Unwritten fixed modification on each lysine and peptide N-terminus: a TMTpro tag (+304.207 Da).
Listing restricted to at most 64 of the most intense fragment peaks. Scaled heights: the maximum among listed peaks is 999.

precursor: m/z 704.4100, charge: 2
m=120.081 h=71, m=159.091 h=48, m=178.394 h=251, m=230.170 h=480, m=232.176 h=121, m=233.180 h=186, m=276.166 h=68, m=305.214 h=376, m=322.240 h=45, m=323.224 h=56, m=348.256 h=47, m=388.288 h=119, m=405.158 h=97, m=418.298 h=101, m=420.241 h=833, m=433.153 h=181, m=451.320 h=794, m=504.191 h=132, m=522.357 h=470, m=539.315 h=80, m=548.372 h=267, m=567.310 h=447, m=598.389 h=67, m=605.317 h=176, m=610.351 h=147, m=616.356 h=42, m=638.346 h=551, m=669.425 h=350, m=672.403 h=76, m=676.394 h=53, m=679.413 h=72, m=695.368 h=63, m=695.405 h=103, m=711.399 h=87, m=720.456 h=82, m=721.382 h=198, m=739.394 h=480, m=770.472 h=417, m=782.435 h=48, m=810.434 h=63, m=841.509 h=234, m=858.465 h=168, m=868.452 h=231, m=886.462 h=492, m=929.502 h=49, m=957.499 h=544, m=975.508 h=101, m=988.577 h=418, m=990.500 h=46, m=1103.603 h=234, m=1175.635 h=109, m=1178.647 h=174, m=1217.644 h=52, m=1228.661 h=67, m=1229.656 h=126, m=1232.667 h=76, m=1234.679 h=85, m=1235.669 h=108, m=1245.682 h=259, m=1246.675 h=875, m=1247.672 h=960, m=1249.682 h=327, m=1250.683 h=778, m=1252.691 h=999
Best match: DFATFAK (very high)
PTMs: only the fixed ones | Molecular formula: C54[13C]14H104N10[15N]4O17 | Precursor mass error: -0.0 ppm | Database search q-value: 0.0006 | Taxon: Saccharomyces cerevisiae | Residues whose order the peaks leave open: none
Annotated peaks:
m=120.081 h=71 = immonium F, m=159.091 h=48 = ?, m=178.394 h=251 = ?, m=230.170 h=480 = ?, m=232.176 h=121 = ?, m=233.180 h=186 = ?, m=276.166 h=68 = ?, m=305.214 h=376 = cleaved tag, m=322.240 h=45 = ?, m=323.224 h=56 = ?, m=348.256 h=47 = ?, m=388.288 h=119 = ?, m=405.158 h=97 = ?, m=418.298 h=101 = ?, m=420.241 h=833 = b1+, m=433.153 h=181 = ?, m=451.320 h=794 = y1+, m=504.191 h=132 = ?, m=522.357 h=470 = y2+, m=539.315 h=80 = a2+, m=548.372 h=267 = ?, m=567.310 h=447 = b2+, m=598.389 h=67 = ?, m=605.317 h=176 = ?, m=610.351 h=147 = a3+, m=616.356 h=42 = ?, m=638.346 h=551 = b3+, m=669.425 h=350 = y3+, m=672.403 h=76 = ?, m=676.394 h=53 = ?, m=679.413 h=72 = ?, m=695.368 h=63 = ?, m=695.405 h=103 = precursor-H2O++, m=711.399 h=87 = a4+, m=720.456 h=82 = ?, m=721.382 h=198 = b4-H2O+, m=739.394 h=480 = b4+, m=770.472 h=417 = y4+, m=782.435 h=48 = ?, m=810.434 h=63 = ?, m=841.509 h=234 = y5+, m=858.465 h=168 = a5+, m=868.452 h=231 = b5-H2O+, m=886.462 h=492 = b5+, m=929.502 h=49 = a6+, m=957.499 h=544 = b6+, m=975.508 h=101 = ?, m=988.577 h=418 = y6+, m=990.500 h=46 = ?, m=1103.603 h=234 = ?, m=1175.635 h=109 = ?, m=1178.647 h=174 = ?, m=1217.644 h=52 = ?, m=1228.661 h=67 = ?, m=1229.656 h=126 = ?, m=1232.667 h=76 = ?, m=1234.679 h=85 = ?, m=1235.669 h=108 = ?, m=1245.682 h=259 = ?, m=1246.675 h=875 = ?, m=1247.672 h=960 = ?, m=1249.682 h=327 = ?, m=1250.683 h=778 = ?, m=1252.691 h=999 = ?

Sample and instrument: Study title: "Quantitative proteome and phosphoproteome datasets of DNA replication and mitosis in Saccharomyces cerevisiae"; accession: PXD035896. Organism of origin: Saccharomyces cerevisiae. Cells harvested by centrifugation, rinsed with 20% TCA, digested, TMT-labelled and multiplexed; proteome and phosphopeptide-enriched fractions analysed on Orbitrap Fusion Lumos and Orbitrap Eclipse. Recorded for this sample: strain: W303; material: cells; genotype: wild type; medium: YEPD (yeast extract, peptone, glucose); method: TMT isobaric labelling. The peptides result from digestion with trypsin. How were the ions fragmented? By HCD.